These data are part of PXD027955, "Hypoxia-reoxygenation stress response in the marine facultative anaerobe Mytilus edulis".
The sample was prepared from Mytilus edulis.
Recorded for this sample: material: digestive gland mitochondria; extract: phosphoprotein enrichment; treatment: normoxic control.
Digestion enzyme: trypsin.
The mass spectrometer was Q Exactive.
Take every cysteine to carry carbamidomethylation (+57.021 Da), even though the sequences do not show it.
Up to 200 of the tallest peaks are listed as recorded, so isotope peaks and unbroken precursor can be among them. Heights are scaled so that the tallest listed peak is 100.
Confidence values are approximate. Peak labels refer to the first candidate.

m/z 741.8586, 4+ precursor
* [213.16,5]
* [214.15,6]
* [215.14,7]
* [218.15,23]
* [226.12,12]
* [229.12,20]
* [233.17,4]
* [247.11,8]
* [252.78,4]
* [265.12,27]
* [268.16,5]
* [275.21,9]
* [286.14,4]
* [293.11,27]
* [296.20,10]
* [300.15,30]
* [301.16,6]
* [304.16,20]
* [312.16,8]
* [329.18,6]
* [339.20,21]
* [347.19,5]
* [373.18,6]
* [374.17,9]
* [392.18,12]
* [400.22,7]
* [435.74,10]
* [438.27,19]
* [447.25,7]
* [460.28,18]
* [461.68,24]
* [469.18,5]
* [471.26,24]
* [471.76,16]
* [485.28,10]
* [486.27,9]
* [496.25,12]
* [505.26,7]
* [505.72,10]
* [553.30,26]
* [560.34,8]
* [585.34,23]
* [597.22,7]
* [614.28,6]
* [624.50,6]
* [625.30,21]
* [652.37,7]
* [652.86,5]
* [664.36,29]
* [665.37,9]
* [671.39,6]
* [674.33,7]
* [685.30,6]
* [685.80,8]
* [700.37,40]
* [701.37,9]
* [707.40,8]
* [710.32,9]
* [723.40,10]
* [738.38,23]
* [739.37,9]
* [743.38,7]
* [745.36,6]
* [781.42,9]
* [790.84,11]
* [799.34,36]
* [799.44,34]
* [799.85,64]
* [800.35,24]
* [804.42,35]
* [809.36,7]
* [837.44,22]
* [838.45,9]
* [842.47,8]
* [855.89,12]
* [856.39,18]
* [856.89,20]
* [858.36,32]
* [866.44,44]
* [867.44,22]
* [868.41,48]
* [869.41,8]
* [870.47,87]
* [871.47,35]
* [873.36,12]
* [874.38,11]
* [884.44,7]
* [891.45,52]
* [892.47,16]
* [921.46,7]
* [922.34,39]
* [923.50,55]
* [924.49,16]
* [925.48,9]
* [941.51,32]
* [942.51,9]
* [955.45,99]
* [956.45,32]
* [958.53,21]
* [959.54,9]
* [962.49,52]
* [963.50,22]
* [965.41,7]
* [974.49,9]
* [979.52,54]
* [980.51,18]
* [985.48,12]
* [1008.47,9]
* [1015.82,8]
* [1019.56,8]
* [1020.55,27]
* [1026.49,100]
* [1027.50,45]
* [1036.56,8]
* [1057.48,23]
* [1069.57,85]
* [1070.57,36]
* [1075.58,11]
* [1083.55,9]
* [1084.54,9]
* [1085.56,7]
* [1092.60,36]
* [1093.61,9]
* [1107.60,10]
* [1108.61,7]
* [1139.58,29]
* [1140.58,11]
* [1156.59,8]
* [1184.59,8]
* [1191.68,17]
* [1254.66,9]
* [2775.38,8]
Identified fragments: y2+ +KK at 275.21 | y4+ +GD at 447.25 | y5+ +L at 560.34 | y6+ +F at 707.40 | y8+ +SE at 923.50 | y9+ +L at 1036.56 | y10+ +A at 1107.60 | y11+ +M(+15.99) at 1254.66 | y16++ at 921.46 | y20++ at 1184.59 | b5+ at 597.22 | b6+ +I at 710.32 | b7+ +Y at 873.36 | b8++ +H at 505.72 | b11++ +IMD at 685.30 | b13++ +LD at 799.34 | b14++ +L at 855.89 | y9-NH3+ at 1019.56 | b13-NH3++ at 790.84 | b11++ M+1 at 685.80 | b13++ M+1 at 799.85 | b13++ M+2 at 800.35 | b14++ M+1 at 856.39 | b14++ M+2 at 856.89 | y10+ M+1 at 1108.61
ID: HSQDEIYHIMDLDLM(+15.99)ALSEFLGDKK
Probability correct: 90%
Modified residues: oxidation on M15
Formula: C130H202N32O43S2
Calculated monoisotopic mass: 2963.4045 Da
Precursor error: +0.3 ppm
Intensity explained: 15%
Bonds covered: 15 of 24
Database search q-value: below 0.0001
From protein: Failed axon connections-like protein (MEDL_21561, A0A8S3RD17)
Position in protein: 192-216
Organism: Mytilus edulis
Observed mass: 2963.405 Da
Residues whose order the peaks leave open: H1-E5, M10-D11, L12-D13, S18-E19, G22-D23